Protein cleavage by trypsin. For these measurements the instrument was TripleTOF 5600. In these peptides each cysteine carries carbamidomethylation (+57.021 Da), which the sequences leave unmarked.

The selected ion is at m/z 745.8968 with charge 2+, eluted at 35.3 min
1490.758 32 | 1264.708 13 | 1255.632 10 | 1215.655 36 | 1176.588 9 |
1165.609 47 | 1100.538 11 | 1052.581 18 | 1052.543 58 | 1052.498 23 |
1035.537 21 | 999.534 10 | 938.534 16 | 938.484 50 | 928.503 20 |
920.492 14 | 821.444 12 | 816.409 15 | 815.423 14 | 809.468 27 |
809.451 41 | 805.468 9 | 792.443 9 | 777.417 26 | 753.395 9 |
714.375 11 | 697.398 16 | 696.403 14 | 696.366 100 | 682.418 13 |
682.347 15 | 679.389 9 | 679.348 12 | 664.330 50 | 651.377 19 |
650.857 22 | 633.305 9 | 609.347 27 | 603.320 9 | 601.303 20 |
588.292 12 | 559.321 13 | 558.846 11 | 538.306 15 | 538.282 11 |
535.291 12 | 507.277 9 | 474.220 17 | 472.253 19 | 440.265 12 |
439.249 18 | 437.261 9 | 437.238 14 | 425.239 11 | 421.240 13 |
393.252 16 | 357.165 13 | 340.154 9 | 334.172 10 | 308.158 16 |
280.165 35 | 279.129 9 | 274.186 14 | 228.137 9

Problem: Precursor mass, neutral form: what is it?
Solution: The expression (m/z − 1.00728) × 2 evaluates to 1489.779 Da.

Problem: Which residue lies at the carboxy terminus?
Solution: Arginine, symbol R.

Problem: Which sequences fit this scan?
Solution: EPVLNEISATYVR
ID confidence: firm

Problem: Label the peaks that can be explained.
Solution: 274.186 -> y2, 538.306 -> y4, 609.347 -> y5, 696.366 -> y6, 809.451 -> y7, 938.484 -> y8, 1052.543 -> y9, 1165.609 -> y10, 1264.708 -> y11, 439.249 -> b4, 682.347 -> b6, 679.348 -> y6-NH3, 920.492 -> y8-H2O, 308.158 -> b3-H2O, 421.240 -> b4-H2O, 535.291 -> b5-H2O, 664.330 -> b6-H2O, 777.417 -> b7-H2O